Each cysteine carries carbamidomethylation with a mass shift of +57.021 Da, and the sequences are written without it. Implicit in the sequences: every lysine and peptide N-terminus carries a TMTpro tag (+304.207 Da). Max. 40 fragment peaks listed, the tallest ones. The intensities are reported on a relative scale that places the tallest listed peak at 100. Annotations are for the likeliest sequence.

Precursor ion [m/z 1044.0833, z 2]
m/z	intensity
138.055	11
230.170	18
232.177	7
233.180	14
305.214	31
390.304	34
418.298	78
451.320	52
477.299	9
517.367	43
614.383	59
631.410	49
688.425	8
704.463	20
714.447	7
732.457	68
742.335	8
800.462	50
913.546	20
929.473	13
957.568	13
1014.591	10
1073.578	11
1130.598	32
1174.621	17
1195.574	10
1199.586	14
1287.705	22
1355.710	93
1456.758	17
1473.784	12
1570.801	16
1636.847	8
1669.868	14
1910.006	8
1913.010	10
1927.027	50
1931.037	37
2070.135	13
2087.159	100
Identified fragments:
451.320  y1 +K
614.383  y2 +Y
800.462  y3 +W
913.546  y4 +L
1073.578  y5 +C
1130.598  y6 +G
1355.710  y8 +PQ
1456.758  y9 +T
1570.801  y10 +N
1669.868  y11 +V
418.298  b1 +I
517.367  b2 +V
631.410  b3 +N
732.457  b4 +T
957.568  b6 +PQ
1014.591  b7 +G
1174.621  b8 +C
1287.705  b9 +L
1473.784  b10 +W
1636.847  b11 +Y
714.447  b4-H2O
390.304  a1
704.463  a4
2087.159  parent
742.335  internal PQGCLW
305.214  cleaved tag
Best match: IVNTPQGCLWYK
How sure: 0.99
Other contenders: none
Chemical formula: C84[13C]14H153N19[15N]4O24S | Calculated monoisotopic mass: 2086.1531 Da | Mass error: -0.5 ppm | Explained intensity: 80% | Protein match: Nardilysin (Nrdc, P47245) | Species: Rattus norvegicus | Observed mass: 2086.152 Da | Residues whose order the peaks leave open: P5-Q6

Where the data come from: Sample from Rattus norvegicus. Digest: trypsin. The peptides were measured on Q Exactive HF.